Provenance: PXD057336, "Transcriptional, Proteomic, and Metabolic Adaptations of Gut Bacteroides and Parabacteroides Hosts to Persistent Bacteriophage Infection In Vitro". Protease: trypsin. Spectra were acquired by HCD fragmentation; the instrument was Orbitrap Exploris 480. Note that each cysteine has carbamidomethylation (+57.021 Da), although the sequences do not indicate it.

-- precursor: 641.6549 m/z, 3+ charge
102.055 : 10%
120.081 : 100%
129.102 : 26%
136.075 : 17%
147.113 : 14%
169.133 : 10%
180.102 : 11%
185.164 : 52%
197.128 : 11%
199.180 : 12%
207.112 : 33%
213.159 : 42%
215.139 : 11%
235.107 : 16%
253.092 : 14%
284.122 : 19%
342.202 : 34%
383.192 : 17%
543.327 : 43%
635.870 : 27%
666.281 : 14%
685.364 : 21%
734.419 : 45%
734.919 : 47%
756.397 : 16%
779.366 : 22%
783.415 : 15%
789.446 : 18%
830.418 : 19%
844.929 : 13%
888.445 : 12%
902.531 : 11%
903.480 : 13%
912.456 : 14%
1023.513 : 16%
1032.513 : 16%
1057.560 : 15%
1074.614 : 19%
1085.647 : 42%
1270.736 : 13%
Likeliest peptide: FSGDMDPVTALTIDKGQK, 90%
PTMs: none
Molecular formula: C83H135N21O29S
Calculated monoisotopic mass: 1921.9455 Da
Intensity explained: 33%
Backbone bonds with an ion: 7 of 17
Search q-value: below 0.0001
Protein match: ATP synthase subunit alpha (atpA, A0A6N2U709)
Observed mass: 1921.943 Da
Marked peaks: imm(F) at 120.081, y1-H2O at 129.102, y1 at 147.113, a2 at 207.112, b2 at 235.107, y12²⁺ at 635.870, y7 at 789.446, y16²⁺ at 844.929, y17²⁺ at 888.445, y8 at 902.531, y10 at 1074.614, y12 at 1270.736